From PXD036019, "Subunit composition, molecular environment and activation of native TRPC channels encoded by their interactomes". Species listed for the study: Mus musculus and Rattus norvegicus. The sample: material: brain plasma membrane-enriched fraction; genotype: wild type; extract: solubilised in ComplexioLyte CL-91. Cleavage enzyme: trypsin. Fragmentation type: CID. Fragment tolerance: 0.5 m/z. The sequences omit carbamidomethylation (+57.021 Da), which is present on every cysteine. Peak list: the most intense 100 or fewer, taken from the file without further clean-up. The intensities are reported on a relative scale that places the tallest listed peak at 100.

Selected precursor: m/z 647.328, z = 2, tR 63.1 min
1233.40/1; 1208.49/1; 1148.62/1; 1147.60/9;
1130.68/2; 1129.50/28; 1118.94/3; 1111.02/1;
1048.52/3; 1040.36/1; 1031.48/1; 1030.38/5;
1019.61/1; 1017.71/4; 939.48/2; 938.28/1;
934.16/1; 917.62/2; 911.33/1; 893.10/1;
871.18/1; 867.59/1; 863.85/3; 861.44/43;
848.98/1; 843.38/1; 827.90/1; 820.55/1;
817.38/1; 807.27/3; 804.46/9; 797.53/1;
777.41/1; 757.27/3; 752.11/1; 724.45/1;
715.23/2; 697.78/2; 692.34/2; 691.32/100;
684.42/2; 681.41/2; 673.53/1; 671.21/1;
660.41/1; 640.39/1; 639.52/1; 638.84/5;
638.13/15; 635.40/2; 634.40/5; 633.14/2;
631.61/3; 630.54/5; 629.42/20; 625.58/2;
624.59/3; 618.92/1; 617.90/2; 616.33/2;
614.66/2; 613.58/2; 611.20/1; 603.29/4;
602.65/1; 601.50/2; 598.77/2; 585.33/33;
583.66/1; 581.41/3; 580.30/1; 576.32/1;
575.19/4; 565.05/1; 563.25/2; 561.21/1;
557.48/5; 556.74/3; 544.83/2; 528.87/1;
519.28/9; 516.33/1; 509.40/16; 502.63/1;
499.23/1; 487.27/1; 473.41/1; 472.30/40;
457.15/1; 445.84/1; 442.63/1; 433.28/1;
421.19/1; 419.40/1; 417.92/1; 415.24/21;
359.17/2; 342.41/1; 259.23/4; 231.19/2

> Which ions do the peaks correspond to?
691.32  y6
861.44  y8
472.30  b4-H2O
585.33  b5-H2O
1129.50  b10-H2O
415.24  b3-H2O
509.40  y9++
638.13  precursor-H2O++
519.28  y4
804.46  y7
1147.60  b10
634.40  y5
1030.38  b9-H2O
603.29  b5
259.23  b2-H2O
757.27  b7-H2O
1048.52  b9
692.34  y6 13C
635.40  y5 13C
1130.68  b10-H2O 13C
473.41  b4-H2O 13C
1148.62  b10 13C

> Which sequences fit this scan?
- EFK[+27.9949]GLGDCLVK	0.90

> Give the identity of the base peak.
The ion observed at m/z 691.32 is y6. It represents the last 6 residues (GDCLVK), charge 1+.